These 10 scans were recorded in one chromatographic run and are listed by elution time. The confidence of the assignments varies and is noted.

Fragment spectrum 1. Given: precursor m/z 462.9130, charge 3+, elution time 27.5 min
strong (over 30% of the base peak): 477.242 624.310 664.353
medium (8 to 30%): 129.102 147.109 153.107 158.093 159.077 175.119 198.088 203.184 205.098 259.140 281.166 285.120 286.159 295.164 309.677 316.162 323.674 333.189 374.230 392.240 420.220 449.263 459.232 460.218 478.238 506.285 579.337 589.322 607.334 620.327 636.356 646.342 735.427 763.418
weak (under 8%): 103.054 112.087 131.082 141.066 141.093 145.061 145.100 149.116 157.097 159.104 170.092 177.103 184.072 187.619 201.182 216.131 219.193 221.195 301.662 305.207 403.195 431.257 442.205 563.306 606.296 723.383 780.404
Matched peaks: none made
Leading candidate: not identified

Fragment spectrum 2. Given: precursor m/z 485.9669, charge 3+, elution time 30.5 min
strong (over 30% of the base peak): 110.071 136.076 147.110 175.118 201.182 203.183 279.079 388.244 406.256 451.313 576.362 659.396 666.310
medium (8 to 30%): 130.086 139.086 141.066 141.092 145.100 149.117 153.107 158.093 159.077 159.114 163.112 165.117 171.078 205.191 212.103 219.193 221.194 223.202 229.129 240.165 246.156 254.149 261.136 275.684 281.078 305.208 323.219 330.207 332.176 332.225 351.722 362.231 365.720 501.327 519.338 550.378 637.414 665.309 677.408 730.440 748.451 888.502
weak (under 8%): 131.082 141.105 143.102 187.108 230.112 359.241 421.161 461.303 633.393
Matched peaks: y1 = 451.313, y2 = 550.378, y3 = 637.414, b1 = 406.256, b2 = 519.338, b3 = 576.362, b4 = 677.408, b5 = 748.451, b2-H2O = 501.327, b4-H2O = 659.396, b5-H2O = 730.440, b7-H2O = 888.502, internal GTA = 230.112, tag ion = 305.208
Leading candidate: (+304.21)-TIGTAASVK(+304.21)
Probability correct: 98%
Other possibilities: none

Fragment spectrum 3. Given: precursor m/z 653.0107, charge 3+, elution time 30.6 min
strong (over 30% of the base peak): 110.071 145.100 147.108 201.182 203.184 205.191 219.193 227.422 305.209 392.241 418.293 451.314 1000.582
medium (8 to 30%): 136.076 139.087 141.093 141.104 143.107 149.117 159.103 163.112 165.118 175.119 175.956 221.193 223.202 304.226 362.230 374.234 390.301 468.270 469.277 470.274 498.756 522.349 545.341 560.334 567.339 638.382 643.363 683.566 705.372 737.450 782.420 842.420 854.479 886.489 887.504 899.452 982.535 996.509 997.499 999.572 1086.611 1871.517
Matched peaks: y1 = 175.119, y5 = 545.341, y6 = 705.372, y7 = 842.420, y8 = 899.452, y9 = 996.509, y9 2+ = 498.756, b1 = 392.241, b3 = 560.334, Imm-H = 110.071
Leading candidate: (+304.21)-SPATVSNPGHC(+57.02)GILSR
Probability correct: 98%
Other possibilities: none

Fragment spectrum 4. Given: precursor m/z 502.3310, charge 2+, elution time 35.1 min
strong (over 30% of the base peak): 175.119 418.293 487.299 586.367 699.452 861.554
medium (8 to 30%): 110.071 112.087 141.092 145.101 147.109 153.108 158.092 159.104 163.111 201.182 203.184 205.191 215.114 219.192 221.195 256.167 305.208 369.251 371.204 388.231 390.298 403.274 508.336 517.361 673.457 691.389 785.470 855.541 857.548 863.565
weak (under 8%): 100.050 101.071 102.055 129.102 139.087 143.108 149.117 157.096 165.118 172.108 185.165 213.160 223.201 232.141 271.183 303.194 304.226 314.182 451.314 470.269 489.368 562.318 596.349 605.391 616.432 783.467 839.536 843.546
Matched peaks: y1 = 175.119, y2 = 232.141, y4 = 388.231, y5 = 487.299, y6 = 586.367, b1 = 418.293, b2 = 517.361, b3 = 616.432, b4 = 673.457, y1-NH3 = 158.092, y2-NH3 = 215.114, y3-NH3 = 314.182, y4-NH3 = 371.204, y5-NH3 = 470.269, a1 = 390.298, a2 = 489.368, internal VVG = 256.167, Imm-R-NH3 = 112.087
Leading candidate: (+304.21)-IVVGVGR
Probability correct: 60%
Other possibilities: (+304.21)-LVVGVGR (30%)
Leucine and isoleucine cannot be told apart here.

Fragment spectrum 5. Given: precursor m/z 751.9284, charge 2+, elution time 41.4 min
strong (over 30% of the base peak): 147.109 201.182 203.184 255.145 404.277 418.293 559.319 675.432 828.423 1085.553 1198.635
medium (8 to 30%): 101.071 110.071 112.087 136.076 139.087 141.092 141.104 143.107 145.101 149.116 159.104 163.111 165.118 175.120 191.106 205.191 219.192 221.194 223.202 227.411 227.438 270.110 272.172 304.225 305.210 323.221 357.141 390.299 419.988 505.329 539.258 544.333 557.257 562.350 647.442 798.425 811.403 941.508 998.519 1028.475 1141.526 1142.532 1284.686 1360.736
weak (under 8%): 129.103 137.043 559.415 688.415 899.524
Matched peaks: y1 = 175.120, y2 = 272.172, y5 = 559.319, y8 = 828.423, y9 = 941.508, y10 = 998.519, y11 = 1085.553, b1 = 418.293, b2 = 505.329, b3 = 562.350, b4 = 675.432, y2-NH3 = 255.145, y8-NH3 = 811.403, b3-H2O = 544.333, a1 = 390.299, a4 = 647.442, internal PGD = 270.110, internal PGDS = 357.141, internal PGDSSL = 557.257, Imm-R-NH3 = 112.087, tag ion = 305.210
Leading candidate: (+304.21)-LSGLPGDSSLPR
Probability correct: 95%
Other possibilities: none

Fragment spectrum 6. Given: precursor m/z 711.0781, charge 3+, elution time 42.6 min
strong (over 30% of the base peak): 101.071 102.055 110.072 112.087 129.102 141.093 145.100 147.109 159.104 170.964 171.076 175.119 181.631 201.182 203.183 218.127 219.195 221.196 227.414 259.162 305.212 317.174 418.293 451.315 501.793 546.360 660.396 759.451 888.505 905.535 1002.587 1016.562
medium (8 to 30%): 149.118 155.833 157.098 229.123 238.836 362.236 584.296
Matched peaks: y1 = 451.315, y5 = 905.535, y6 = 1002.587, y6 2+ = 501.793, b1 = 418.293, b2 = 546.360, b3 = 660.396, b5 = 888.505, b6 = 1016.562, Imm-Q = 101.071, Imm-E = 102.055, tag ion = 305.212
Leading candidate: (+304.21)-LQNVEQLPPDEIK(+304.21)
Probability correct: 95%
Other possibilities: none

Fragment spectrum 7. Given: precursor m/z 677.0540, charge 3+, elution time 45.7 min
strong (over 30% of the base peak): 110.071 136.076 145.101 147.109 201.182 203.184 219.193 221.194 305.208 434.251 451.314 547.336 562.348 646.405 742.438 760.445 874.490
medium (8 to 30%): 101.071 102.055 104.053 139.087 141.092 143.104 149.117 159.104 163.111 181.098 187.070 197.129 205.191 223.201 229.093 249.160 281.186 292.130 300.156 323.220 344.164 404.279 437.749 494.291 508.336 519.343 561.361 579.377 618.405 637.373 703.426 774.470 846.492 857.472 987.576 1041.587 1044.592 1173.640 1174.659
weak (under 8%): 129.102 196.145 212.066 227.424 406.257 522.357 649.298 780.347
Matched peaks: none made
Leading candidate: unidentified

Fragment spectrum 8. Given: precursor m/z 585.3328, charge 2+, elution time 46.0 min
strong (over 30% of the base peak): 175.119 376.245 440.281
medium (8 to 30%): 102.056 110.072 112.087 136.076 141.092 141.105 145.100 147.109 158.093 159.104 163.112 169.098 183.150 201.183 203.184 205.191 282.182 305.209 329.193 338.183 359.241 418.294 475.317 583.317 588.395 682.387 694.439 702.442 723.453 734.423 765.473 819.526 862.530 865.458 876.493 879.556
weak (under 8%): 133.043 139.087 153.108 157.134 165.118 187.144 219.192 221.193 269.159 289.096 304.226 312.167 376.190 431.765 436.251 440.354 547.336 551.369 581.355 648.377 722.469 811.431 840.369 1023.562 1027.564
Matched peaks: y1 = 175.119, y3 = 359.241, y6 = 734.423, b1 = 436.251, b2 = 583.317, b3 = 682.387, b4 = 811.431, y1-NH3 = 158.093, Imm-E = 102.056, Imm-R-NH3 = 112.087
Leading candidate: (+304.21)-MFVEALR
Probability correct: 50%
Other possibilities: none

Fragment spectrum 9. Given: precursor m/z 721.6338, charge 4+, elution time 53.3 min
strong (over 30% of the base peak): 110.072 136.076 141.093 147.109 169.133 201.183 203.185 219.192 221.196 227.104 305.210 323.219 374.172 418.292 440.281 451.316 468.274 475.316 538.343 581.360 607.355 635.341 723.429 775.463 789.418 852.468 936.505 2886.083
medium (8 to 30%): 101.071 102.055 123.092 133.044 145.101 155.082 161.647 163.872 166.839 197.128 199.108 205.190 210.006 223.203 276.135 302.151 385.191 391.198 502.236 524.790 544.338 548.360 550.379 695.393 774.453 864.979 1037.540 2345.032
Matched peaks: y1 = 451.316, y2 = 538.343, y5 = 723.429, y6 = 852.468, y8 2+ = 524.790, b1 = 418.292, b2 = 475.316, b3 = 635.341, b5 = 789.418, b6 = 936.505, b7 = 1037.540, a3 = 607.355, internal PEF = 374.172, Imm-Q = 101.071, Imm-E = 102.055, Imm-C(cam) = 133.044, tag ion = 305.210
Leading candidate: (+304.21)-LGC(+57.02)PGFTLPEFQPSPVEGGASK(+304.21)
Probability correct: 99%
Other possibilities: none

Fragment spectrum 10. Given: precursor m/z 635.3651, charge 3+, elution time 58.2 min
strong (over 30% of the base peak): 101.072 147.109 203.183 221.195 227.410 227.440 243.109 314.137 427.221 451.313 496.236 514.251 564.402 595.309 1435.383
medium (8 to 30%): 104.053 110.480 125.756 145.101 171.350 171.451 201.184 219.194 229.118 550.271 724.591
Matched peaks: none made
Leading candidate: unidentified

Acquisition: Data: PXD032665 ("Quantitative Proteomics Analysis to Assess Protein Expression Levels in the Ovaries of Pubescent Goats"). Species: Capra hircus. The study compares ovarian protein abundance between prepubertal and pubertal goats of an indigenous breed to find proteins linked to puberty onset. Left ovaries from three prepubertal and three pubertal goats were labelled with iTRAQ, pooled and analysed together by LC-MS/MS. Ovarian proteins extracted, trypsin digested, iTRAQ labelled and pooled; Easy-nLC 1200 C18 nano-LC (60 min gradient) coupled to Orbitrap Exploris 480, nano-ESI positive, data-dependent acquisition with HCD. Sample conditions: strain: Anhui white goat; material: ovary; itraq mix: prepubertal and pubertal ovaries. Proteins were proteolysed with trypsin.